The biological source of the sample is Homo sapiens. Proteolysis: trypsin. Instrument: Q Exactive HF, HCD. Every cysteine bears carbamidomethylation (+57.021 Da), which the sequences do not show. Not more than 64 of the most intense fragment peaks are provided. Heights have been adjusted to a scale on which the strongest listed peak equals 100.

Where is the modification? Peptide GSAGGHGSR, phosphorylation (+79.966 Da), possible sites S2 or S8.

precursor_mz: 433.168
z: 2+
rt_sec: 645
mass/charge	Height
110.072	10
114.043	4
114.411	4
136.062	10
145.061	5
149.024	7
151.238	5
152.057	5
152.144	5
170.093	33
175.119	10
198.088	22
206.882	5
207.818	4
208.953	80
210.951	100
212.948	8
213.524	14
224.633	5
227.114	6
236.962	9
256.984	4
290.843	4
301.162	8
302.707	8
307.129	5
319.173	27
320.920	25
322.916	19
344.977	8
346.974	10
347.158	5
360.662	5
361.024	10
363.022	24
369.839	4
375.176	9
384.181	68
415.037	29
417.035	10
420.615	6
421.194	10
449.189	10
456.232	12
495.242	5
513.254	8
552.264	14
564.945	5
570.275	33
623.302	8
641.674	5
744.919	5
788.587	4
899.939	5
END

The residue carrying it is S2: GS[+79.9663]AGGHGSR. Take y3 at 319.173, y4 at 456.232 and y6 at 570.275: this evidence fits S2 and not S8.

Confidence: near certain, 99%
Fragment matches: {"imm. H": 110.072, "y1": 175.119, "b3-H3PO4": 198.088, "y3-H2O": 301.162, "y3": 319.173, "precursor-H3PO4++": 384.181, "b6-H3PO4": 449.189, "y4": 456.232, "y5-H2O": 495.242, "y5": 513.254, "y6-H2O": 552.264, "y6": 570.275, "y7-H2O": 623.302}